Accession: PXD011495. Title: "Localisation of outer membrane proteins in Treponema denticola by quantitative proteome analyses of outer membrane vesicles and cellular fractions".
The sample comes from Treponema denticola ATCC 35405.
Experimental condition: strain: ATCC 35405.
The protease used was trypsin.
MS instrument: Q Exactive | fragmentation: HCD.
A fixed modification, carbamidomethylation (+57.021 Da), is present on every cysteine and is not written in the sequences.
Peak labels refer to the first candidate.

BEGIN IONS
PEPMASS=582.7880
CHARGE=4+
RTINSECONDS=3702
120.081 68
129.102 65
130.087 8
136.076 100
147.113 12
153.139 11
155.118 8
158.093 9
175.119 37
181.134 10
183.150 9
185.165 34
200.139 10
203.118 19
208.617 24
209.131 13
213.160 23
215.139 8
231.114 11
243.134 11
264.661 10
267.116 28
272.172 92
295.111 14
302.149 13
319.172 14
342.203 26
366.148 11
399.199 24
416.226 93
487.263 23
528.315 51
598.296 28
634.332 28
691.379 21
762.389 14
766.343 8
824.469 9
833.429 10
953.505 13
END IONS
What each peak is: 120.081 (F immonium), 158.093 (y1-NH3), 175.119 (y1), 208.617 (y4^2), 231.114 (b2-CH4SO), 267.116 (a2), 295.111 (b2), 302.149 (y3-NH3), 319.172 (y3), 366.148 (b3), 399.199 (y4-NH3), 416.226 (y4), 487.263 (y5), 634.332 (y6), 762.389 (y7), 833.429 (y8)
Suggested sequence: M[Oxidation]FATDSKDDLKNIAQFAPGSR (0.90)
Mods: oxidation on M1; Molecular formula: C100H158N28O34S; Calculated mass: 2327.1216 Da; Error: +0.6 ppm; Explained intensity: 41%; Bonds covered: 9 of 20; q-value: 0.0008; Source protein: ornithine decarboxylase (TDE_1109, Q73NP3); Residues: 116-136; Organism: Treponema denticola; Residues whose order the peaks leave open: M1-F2, T4-I13, G19-S20
Likely co-fragmented peptide: VIELIPNDPR, 2+, precursor 583.33. Ions: 213.160 (b2), 272.172 (y2), 342.203 (b3), 598.296 (y5), 824.469 (y7), 953.505 (y8)